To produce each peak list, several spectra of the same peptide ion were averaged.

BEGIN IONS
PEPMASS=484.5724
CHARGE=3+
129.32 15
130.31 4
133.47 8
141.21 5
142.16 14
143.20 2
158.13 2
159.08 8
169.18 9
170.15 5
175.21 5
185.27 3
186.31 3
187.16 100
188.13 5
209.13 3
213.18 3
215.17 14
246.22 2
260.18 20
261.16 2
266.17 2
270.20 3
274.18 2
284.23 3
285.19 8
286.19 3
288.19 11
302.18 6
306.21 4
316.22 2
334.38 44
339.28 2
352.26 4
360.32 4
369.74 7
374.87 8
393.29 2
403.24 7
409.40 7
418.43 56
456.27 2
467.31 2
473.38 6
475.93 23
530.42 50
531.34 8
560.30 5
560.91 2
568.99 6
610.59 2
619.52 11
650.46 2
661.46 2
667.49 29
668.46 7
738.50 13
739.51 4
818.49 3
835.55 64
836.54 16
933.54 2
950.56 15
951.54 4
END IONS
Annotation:
175.21	y1+
246.22	y2+
360.32	y3+
473.38	y4+
530.42	y5+
667.49	y6+
334.38	y6++
738.50	y7+
369.74	y7++
835.55	y8+
418.43	y8++
950.56	y9+
475.93	y9++
568.99	y10++
619.52	y11++
215.17	b2+
316.22	b3+
393.29	b7++
158.13	y1-NH3+
650.46	y6-NH3+
818.49	y8-NH3+
187.16	a2+
288.19	a3+
159.08	imm W
531.34	y5+ M+1
668.46	y6+ M+1
739.51	y7+ M+1
836.54	y8+ M+1
951.54	y9+ M+1
Rank 1: DVTWDPAHGLNAR, 99%
PTMs: none
Monoisotopic mass: 1450.6953 Da
Intensity explained: 75%
Bonds covered: 11 of 12
Residues the ladder does not order: D1-V2

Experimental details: The specimen is from Zea mays. Peptides were fragmented with HCD. Fragment tolerance: 0.5 m/z.